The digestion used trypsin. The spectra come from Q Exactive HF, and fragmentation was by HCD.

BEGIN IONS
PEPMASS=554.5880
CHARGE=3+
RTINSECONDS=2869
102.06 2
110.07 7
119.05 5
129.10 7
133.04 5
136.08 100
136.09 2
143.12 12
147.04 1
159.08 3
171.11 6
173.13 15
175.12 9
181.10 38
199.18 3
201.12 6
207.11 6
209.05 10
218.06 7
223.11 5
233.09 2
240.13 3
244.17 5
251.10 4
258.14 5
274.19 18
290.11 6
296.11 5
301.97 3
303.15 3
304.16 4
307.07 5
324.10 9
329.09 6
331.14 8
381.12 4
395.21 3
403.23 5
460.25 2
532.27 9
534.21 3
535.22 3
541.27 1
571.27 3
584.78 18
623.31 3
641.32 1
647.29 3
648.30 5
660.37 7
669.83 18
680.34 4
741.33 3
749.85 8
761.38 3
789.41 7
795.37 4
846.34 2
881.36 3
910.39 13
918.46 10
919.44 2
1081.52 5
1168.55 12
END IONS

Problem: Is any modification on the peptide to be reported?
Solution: Modified: yes (carbamidomethylation on C2).

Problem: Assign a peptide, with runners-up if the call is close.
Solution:
- YC[Carbamidomethyl]GISYEEKEEVR (secure)

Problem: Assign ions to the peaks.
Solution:
* 102.06 = Imm-E
* 133.04 = Imm-C(cam)
* 136.08 = Imm-Y
* 143.12 = internal GI-CO
* 171.11 = internal GI
* 173.13 = internal IS-CO
* 175.12 = y1
* 201.12 = internal IS
* 218.06 = internal C[Carbamidomethyl]G
* 223.11 = internal SY-CO
* 233.09 = internal SY-H2O
* 240.13 = internal EK-H2O
* 251.10 = internal SY
* 258.14 = internal EK
* 274.19 = y2
* 296.11 = a2
* 324.10 = b2
* 331.14 = internal C[Carbamidomethyl]GI
* 381.12 = b3
* 395.21 = y6²⁺
* 403.23 = y3
* 532.27 = y4
* 541.27 = y8²⁺
* 584.78 = y9²⁺
* 641.32 = y10²⁺
* 660.37 = y5
* 669.83 = y11²⁺
* 741.33 = y12-NH3²⁺
* 749.85 = y12²⁺
* 789.41 = y6
* 918.46 = y7
* 1081.52 = y8
* 1168.55 = y9

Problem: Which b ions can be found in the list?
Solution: b2 and b3.

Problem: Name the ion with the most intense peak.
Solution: The peak at m/z 136.08 is assigned to Imm-Y, which represents the immonium ion of tyrosine.

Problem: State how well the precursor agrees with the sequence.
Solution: Calculated m/z 554.5874 implies an error of +1.1 ppm.

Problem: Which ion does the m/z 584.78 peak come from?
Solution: The m/z 584.78 peak is y9²⁺, meaning the last 9 residues (SYEEKEEVR), charge 2+.